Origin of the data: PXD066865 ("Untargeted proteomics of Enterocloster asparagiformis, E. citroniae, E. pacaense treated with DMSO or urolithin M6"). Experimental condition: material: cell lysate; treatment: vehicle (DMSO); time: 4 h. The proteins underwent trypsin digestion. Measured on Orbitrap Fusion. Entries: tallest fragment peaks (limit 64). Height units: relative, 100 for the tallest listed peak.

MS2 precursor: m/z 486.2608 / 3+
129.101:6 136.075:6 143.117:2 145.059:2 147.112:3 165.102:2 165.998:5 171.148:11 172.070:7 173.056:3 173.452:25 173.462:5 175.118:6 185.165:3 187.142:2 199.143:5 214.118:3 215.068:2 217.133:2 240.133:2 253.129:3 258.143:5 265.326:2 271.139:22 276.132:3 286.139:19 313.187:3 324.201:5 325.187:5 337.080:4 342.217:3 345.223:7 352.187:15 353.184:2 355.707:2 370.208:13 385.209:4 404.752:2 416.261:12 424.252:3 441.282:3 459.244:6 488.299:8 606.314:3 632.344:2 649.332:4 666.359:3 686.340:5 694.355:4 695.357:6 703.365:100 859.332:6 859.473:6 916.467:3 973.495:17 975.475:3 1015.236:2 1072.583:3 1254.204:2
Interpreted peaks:
145.059 a2
171.148 internal VV-CO
172.070 internal NG
173.056 b2
175.118 y1
199.143 internal VV
214.118 internal VN
258.143 a3
271.139 internal VNG
286.139 b3
313.187 internal VVN
352.187 y5^2
370.208 internal VVNG
385.209 b4
459.244 y3
606.314 y4
686.340 y5-NH3
703.365 y5
859.473 y7
973.495 y8
1072.583 y9
Top hit: DGIVVNGVPFHFR - firm
Modifications: none | Molecular formula: C68H101N19O17 | Precursor error: -1.2 ppm | Bonds covered: 9 of 12 | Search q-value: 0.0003 | Protein's organism: [Clostridium] asparagiforme | Observed mass: 1455.761 Da | Residues the ladder does not order: D1-G2, G7-V8, H11-F12